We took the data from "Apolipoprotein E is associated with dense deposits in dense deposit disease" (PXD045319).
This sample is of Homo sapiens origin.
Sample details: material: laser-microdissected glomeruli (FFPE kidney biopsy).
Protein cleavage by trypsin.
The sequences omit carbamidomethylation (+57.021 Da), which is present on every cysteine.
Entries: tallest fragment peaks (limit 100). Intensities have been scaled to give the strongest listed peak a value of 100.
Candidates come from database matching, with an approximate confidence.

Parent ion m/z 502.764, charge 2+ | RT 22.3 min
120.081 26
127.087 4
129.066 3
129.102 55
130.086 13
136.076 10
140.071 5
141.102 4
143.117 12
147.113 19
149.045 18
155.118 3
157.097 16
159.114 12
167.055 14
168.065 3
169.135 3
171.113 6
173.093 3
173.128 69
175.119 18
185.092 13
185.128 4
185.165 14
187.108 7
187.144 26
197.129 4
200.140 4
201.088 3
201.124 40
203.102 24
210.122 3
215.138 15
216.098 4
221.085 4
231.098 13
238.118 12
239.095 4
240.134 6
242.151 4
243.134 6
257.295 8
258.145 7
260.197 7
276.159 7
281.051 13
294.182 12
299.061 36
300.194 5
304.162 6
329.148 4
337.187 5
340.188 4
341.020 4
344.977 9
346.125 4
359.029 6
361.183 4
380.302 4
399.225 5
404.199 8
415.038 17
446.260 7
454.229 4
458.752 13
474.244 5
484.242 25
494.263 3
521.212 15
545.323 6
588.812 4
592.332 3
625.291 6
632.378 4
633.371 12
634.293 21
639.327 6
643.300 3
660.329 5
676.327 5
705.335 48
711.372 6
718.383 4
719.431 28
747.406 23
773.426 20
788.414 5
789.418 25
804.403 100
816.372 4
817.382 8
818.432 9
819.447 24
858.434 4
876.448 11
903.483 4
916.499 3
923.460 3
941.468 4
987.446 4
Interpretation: TVVALCGQ[Deamidated]R [secure]
Mods: deamidation on Q8 | Molecular formula: C41H73N13O14S | Calculated monoisotopic mass: 1003.5121 Da | Share of listed intensity explained: 28% | Bond coverage: 7 of 8 | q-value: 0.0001 | Protein match: CD151 antigen (CD151, P48509) | Neutral mass: 1003.513 Da
What each peak is: 175.119 is y1, 304.162 is y2, 361.183 is y3, 521.212 is y4, 634.293 is y5, 705.335 is y6, 804.403 is y7, 201.124 is b2, 300.194 is b3, 173.128 is a2